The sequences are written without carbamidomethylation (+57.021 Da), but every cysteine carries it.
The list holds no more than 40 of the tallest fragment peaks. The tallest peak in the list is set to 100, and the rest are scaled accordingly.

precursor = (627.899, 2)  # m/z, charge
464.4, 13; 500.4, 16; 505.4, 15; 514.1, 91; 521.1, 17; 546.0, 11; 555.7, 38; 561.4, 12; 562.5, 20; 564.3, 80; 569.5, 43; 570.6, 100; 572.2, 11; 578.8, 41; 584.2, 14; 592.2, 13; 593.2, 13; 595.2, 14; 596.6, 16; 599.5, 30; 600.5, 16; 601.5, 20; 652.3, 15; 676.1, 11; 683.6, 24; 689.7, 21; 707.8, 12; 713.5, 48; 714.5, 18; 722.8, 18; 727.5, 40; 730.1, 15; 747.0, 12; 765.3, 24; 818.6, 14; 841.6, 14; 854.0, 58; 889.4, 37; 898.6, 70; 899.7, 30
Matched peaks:
m/z 570.6: y10²⁺
m/z 514.1: y9²⁺
m/z 898.6: y8
m/z 713.5: y6
m/z 569.5: b10²⁺
m/z 899.7: y8 M+1
m/z 599.5: y5
m/z 714.5: y6 M+1
m/z 500.4: y4
m/z 600.5: y5 M+1
m/z 841.6: y7
Candidate: DLKGKNVLIRV [99%]
Modified residues: none
Calculated mass: 1253.7820 Da
Backbone bonds with an ion: 8 of 10
Order taken from the database: L8-R10

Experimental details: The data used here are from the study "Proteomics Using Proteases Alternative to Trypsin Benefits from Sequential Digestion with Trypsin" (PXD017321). Sample organism: Schizosaccharomyces pombe OY26. Sample conditions: strain: oy26; material: whole cell lysate; extract: in-gel digest with AspN. Protease for the digest: Asp-N. Instrument and fragmentation method: LTQ Orbitrap Elite, CID. Expect fragment mass errors of up to 0.5 m/z.